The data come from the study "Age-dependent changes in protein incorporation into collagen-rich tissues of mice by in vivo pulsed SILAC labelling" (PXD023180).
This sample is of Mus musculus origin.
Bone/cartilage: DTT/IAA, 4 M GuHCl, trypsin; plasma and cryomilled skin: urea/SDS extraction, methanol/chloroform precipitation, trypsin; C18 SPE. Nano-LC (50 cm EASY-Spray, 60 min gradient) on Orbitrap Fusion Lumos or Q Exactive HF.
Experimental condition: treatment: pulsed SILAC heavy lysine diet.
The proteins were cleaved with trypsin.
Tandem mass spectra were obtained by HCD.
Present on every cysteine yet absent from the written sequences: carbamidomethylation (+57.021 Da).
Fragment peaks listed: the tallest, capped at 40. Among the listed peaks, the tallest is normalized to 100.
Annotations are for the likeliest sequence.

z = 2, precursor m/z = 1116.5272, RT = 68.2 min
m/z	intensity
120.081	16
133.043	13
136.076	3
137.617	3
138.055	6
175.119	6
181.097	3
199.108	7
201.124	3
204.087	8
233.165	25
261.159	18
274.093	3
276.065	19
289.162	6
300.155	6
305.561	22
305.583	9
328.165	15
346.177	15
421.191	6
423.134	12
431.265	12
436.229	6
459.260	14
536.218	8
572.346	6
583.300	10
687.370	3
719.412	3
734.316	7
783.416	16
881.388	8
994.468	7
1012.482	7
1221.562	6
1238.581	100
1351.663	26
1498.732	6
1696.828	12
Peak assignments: 175.119 (y1), 289.162 (y2), 436.229 (y3), 583.300 (y4), 783.416 (y6), 1012.482 (y8), 1238.581 (y10), 1351.663 (y11), 1498.732 (y12), 1696.828 (y14), 261.159 (b2), 421.191 (b3), 536.218 (b4), 734.316 (b6), 881.388 (b7), 994.468 (b8), 1221.562 (y10-NH3), 233.165 (a2), 181.097 (int. PT-H2O), 199.108 (int. PT), 201.124 (int. SL), 276.065 (int. CD), 328.165 (int. PTF-H2O), 346.177 (int. PTF), 423.134 (int. FCD), 459.260 (int. PTFL), 120.081 (immonium F), 133.043 (immonium C(cam))
Peptide: LFCDPTFLPENDSLFFNR
Confidence: secure, 99%
Calculated mass: 2231.0357 Da | Error: +1.8 ppm | Bond coverage: 12 of 17 | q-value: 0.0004 | Protein match: Calpain-6 (Capn6, O35646) | Location: 26-43 | Species: Mus musculus | Order not fixed by the main ion series: L1-F2, P5-T6, P9-E10, N11-D12, S13-L14